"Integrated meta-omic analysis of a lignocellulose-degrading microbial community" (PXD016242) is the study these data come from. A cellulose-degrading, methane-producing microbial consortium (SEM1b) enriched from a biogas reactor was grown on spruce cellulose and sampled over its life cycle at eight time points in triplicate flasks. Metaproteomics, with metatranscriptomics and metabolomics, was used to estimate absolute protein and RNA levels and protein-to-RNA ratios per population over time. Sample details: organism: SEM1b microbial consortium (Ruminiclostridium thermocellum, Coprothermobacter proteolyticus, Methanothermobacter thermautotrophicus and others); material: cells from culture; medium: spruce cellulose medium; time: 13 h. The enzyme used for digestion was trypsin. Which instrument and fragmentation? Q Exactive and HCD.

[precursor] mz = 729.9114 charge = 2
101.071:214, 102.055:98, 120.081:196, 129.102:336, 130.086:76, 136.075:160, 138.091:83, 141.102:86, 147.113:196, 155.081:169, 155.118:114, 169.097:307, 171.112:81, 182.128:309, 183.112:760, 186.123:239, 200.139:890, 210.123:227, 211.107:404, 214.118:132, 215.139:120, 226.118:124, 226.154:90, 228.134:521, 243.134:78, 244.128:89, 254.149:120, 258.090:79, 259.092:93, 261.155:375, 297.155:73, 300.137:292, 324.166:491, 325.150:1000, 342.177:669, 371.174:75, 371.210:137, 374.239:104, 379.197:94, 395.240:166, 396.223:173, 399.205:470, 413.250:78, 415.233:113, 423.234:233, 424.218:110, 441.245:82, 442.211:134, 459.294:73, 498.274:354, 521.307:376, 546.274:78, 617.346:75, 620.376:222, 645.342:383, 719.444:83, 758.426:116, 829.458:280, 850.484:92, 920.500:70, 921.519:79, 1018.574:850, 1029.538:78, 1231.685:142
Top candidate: QVNVPAMVVFINK (confidence 99%)
Calculated monoisotopic mass: 1457.8065 Da | Precursor error: +1.2 ppm | Share of listed intensity explained: 72% | Bond coverage: 11 of 12 | Protein match: Elongation factor Tu (tuf, B5Y989) | Residues: 125-137 | Species: Coprothermobacter proteolyticus | Measured neutral mass: 1457.808 Da | Order not shown by the fragments: Q1-V2
Explained peaks:
325.150  b3-NH3
200.139  a2
1018.574  y9
342.177  b3
228.134  b2
324.166  b3-H2O
399.205  internal-VPAM
211.107  b2-NH3
645.342  internal-PAMVVF
521.307  y4
261.155  y2
498.274  internal-PAMVV
129.102  y1-H2O
169.097  internal-PA
300.137  internal-PAM
186.123  internal-VN-CO
423.234  b4-H2O
210.123  b2-H2O
620.376  y5
101.071  a1
147.113  y1
120.081  F immonium
1231.685  y11
214.118  internal-VN
424.218  b4-NH3
374.239  y3
850.484  y7
244.128  y2-NH3
141.102  internal-PA-CO
719.444  y6
441.245  b4
921.519  y8
413.250  a4
130.086  y1-NH3
459.294  internal-VVFI
920.500  b9-H2O